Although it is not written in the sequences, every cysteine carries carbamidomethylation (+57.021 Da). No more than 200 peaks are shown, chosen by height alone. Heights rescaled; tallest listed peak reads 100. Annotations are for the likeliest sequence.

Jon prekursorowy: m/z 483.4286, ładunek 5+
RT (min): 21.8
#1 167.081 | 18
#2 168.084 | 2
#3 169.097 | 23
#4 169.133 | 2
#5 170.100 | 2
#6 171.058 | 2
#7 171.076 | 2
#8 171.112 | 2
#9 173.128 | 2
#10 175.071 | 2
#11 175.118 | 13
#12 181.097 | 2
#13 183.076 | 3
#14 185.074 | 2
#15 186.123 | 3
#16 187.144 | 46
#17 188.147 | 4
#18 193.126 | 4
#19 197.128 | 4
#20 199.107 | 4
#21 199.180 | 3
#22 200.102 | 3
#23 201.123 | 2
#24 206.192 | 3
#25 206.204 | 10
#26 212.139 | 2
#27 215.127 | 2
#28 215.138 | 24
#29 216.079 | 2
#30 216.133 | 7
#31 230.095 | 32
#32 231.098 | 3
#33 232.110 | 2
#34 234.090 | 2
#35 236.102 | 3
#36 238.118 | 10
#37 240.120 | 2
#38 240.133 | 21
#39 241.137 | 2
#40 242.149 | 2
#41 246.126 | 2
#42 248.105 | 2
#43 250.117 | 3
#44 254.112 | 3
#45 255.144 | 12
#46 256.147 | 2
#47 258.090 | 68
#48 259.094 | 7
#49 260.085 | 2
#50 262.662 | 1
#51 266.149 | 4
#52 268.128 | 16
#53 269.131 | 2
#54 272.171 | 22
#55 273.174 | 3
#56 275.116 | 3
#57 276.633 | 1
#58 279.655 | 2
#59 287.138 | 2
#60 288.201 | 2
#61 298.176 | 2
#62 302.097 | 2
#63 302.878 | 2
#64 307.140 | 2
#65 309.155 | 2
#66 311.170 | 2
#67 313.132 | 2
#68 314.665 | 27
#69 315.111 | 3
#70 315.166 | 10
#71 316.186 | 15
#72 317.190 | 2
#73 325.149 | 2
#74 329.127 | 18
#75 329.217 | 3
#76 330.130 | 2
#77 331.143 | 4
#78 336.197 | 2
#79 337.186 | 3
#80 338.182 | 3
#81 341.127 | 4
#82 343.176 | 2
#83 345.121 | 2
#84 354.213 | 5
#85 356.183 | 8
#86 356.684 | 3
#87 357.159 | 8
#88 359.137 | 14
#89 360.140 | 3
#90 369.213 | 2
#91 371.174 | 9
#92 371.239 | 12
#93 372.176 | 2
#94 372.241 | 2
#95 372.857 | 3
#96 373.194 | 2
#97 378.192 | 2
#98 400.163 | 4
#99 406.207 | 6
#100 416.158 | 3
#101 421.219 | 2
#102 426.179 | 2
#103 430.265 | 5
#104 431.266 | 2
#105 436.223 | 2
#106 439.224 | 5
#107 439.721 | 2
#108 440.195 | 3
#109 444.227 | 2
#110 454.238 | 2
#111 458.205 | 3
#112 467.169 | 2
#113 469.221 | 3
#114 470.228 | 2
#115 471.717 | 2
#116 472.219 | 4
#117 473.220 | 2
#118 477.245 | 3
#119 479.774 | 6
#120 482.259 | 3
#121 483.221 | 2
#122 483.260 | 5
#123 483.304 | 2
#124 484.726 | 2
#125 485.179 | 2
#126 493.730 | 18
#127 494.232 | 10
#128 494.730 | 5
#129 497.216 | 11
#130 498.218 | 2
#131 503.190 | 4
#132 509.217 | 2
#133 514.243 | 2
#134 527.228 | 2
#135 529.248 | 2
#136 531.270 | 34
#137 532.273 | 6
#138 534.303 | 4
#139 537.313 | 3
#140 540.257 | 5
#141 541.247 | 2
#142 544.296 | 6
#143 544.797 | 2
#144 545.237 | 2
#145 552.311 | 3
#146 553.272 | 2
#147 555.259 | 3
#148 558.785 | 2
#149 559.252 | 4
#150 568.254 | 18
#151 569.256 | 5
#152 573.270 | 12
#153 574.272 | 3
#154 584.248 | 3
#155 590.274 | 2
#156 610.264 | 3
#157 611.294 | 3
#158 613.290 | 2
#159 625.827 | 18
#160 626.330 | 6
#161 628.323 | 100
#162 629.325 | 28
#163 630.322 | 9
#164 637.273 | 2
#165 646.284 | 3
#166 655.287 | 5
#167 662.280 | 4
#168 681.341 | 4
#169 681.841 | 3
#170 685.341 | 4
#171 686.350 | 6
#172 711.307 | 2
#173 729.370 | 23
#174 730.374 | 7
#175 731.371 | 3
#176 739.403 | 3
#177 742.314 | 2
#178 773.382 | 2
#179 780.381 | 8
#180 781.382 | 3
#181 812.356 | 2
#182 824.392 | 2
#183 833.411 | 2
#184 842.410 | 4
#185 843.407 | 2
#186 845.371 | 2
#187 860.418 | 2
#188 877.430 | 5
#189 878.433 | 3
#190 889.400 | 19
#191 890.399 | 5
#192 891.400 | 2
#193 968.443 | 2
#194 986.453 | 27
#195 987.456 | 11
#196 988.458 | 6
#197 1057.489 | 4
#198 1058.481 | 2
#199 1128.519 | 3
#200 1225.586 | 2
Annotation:
mz,ion
175.118,y1
272.171,y2
371.239,y3
186.123,y3²⁺
531.270,y4
628.323,y5
314.665,y5²⁺
729.370,y6
889.400,y7
986.453,y8
493.730,y8²⁺
1057.489,y9
529.248,y9²⁺
1128.519,y10
1225.586,y11
613.290,y11²⁺
215.138,b2
316.186,b3
573.270,b5
686.350,b6
773.382,b7
860.418,b8
255.144,y2-NH3
354.213,y3-NH3
514.243,y4-NH3
611.294,y5-NH3
356.183,y6-H2O²⁺
968.443,y8-H2O
812.356,y15-NH3²⁺
197.128,b2-H2O
298.176,b3-H2O
555.259,b5-H2O
842.410,b8-H2O
187.144,a2
169.097,int(AP)
171.112,int(TP-CO)
173.128,int(IS-CO)
175.071,int(SS)
181.097,int(TP-H2O)
199.107,int(TP)
201.123,int(IS)
230.095,int(PC-CO)
240.133,int(APA)
258.090,int(PC)
311.170,int(APAA)
329.127,int(PCA)
337.186,int(PAAP)
341.127,int(TPC-H2O)
345.121,int(SPC)
357.159,int(PCV)
359.137,int(TPC)
371.174,int(PCI)
400.163,int(CAPA)
416.158,int(SPCA)
426.179,int(PCAP)
458.205,int(PCIS)
472.219,int(ITPC)
497.216,int(PCAPA)
545.237,int(PCISS)
568.254,int(PCAPAA)
170.100,int(AP) 13C
188.147,a2 13C
231.098,int(PC-CO) 13C
241.137,int(APA) 13C
256.147,y2-NH3 13C
259.094,int(PC) 13C
273.174,y2 13C
315.166,y5²⁺ 13C
317.190,b3 13C
330.130,int(PCA) 13C
356.684,y6-H2O²⁺ 13C
360.140,int(TPC) 13C
372.176,int(PCI) 13C
372.241,y3 13C
473.220,int(ITPC) 13C
494.232,y8²⁺ 13C
494.730,y8²⁺ 13C2
498.218,int(PCAPA) 13C
532.273,y4 13C
569.256,int(PCAPAA) 13C
574.272,b5 13C
629.325,y5 13C
730.374,y6 13C
843.407,b8-H2O 13C
890.399,y7 13C
891.400,y7 13C2
987.456,y8 13C
988.458,y8 13C2
Rank 1: TITPCISSPCAPAAPCTPCVPR
Reliability: 0.99
Modified residues: only the fixed ones; Formula: C100H165N29O32S4; Precursor mass error: +0.3 ppm; Explained intensity: 70%; Bonds covered: 17 of 21; Measured neutral mass: 2412.107 Da

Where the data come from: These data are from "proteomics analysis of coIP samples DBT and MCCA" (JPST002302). The biological material was derived from Mus musculus. Sample conditions: treatment: anti-MCCA antibody pull-down. For digestion, trypsin was used. The fragmentation method was HCD, and the measurements were made on Q Exactive.